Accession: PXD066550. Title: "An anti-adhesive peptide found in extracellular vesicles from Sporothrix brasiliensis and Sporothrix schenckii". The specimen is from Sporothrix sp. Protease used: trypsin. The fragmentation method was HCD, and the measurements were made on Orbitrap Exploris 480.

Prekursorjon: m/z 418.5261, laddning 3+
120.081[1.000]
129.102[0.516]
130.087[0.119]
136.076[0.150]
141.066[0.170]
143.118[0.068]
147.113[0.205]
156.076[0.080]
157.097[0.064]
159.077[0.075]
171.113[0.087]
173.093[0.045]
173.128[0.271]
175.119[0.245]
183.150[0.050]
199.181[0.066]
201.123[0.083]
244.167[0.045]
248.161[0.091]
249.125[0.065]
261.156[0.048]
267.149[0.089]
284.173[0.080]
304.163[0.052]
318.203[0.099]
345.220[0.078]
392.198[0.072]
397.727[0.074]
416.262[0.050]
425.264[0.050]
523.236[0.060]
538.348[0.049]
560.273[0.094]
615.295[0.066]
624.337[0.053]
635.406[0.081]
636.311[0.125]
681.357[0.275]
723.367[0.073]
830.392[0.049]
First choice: FFEGSAAEMHK
Reliability: high
Modifications: none
Precursor mass error: +1.4 ppm
Share of listed intensity explained: 42%
Backbone bonds with an ion: 4 of 10
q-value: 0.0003
Protein match: hydroxyacylglutathione hydrolase (GLO2, A0ABP0D2A9)
Protein positions: 150-160
Observed mass: 1252.556 Da
Explained peaks:
120.081  Imm-F
129.102  y1-H2O
130.087  y1-NH3
147.113  y1
267.149  a2
284.173  y2
615.295  y5
830.392  y8